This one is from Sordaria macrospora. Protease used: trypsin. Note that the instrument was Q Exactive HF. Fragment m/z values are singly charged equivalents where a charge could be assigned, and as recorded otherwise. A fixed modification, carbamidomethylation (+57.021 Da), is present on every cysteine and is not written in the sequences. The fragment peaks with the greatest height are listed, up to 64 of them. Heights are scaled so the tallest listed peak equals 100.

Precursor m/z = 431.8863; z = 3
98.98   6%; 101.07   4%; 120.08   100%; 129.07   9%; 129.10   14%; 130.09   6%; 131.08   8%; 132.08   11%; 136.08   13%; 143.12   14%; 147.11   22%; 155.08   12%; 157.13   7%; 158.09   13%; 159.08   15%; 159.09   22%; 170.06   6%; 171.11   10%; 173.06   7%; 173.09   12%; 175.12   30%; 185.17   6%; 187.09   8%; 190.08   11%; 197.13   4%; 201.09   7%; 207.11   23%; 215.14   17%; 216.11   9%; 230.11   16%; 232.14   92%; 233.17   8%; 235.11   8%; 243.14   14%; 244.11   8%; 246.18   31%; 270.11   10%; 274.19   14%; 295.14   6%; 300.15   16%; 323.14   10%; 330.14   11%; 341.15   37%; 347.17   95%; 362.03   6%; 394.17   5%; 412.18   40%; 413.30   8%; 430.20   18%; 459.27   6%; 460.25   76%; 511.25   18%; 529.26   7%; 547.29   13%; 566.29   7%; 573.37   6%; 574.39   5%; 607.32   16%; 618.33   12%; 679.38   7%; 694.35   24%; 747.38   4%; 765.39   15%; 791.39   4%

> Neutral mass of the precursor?
Multiplying (m/z − 1.00728) by 3 gives a neutral mass of 1292.637 Da.

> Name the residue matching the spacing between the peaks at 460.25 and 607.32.
The match is phenylalanine (F): gap 147.07, residue mass 147.07.

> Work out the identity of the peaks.
120.08 imm F; 347.17 y3; 232.14 y2; 460.25 y4; 412.18 b5-H2O; 341.15 b4-H2O; 175.12 y1; 694.35 y6; 207.11 internal SF-CO; 430.20 b5; 511.25 b6-H2O; 607.32 y5; 230.11 internal ASA; 159.08 internal AS; 765.39 y7; 143.12 internal AV-CO; 158.09 y1-NH3; 547.29 y11++; 173.09 a2; 330.14 y3-NH3; 270.11 b3-H2O; 171.11 internal AV; 131.08 internal AS-CO; 235.11 internal SF; 529.26 b6; 173.06 internal N[+0.9840]G; 201.09 b2; 747.38 y7-H2O

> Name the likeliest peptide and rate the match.
EASAAVASFIN[+0.9840]GR
Estimated confidence: high, 99%

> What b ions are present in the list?
b2, b5 and b6.

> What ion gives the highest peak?
Peak m/z 120.08 -> imm F: the immonium ion of phenylalanine.

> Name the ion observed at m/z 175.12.
mz=175.12; ion=y1; description=the last residue (R), charge 1+

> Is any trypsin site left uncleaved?
No site was missed.